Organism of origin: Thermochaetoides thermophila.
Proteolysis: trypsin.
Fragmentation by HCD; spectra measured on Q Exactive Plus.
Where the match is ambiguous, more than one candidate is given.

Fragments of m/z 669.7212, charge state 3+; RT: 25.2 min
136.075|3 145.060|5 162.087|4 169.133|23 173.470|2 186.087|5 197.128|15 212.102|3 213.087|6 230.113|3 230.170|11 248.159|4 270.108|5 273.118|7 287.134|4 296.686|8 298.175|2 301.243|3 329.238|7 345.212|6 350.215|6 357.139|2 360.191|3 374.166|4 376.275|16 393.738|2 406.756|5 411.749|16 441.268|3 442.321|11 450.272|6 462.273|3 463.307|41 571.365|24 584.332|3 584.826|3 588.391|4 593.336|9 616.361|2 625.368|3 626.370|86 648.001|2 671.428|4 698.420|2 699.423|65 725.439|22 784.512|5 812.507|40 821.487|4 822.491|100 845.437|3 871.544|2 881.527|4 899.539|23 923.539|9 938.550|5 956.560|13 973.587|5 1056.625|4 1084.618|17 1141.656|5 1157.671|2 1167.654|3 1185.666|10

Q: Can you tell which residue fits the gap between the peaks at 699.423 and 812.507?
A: The gap amounts to 113.084; the matching residue is leucine or isoleucine (L/I) at residue mass 113.084.

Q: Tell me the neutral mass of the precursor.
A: It comes to 2006.142 Da, via (m/z − 1.00728) × 3.

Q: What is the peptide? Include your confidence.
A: [TMT6plex]-VLEQLSGQTPVYSK[TMT6plex]
Match probability: 99%

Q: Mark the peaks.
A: 136.075 Imm-Y | 145.060 internal SG | 169.133 internal PV-CO | 186.087 internal GQ | 197.128 internal PV | 212.102 internal QT-H2O | 230.113 internal QT | 230.170 cleaved tag | 273.118 internal SGQ | 287.134 internal GQT | 298.175 internal TPV | 301.243 a1+ | 329.238 b1+ | 360.191 internal PVY | 374.166 internal SGQT | 376.275 y1+ | 411.749 y5++ | 442.321 b2+ | 462.273 y6++ | 463.307 y2+ | 571.365 b3+ | 626.370 y3+ | 671.428 a4+ | 699.423 b4+ | 725.439 y4+ | 784.512 a5+ | 812.507 b5+ | 822.491 y5+ | 871.544 a6+ | 881.527 b6-H2O+ | 899.539 b6+ | 923.539 y6+ | 938.550 b7-H2O+ | 956.560 b7+ | 1056.625 a8+ | 1084.618 b8+ | 1157.671 a9+ | 1167.654 b9-H2O+ | 1185.666 b9+

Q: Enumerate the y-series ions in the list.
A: y1, y2, y3, y4, y5 and y6.

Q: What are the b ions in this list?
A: b1, b2, b3, b4, b5, b6, b7, b8 and b9.

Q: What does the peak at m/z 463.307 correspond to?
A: For m/z 463.307, the assignment is y2+: the last 2 residues (SK), charge 1+.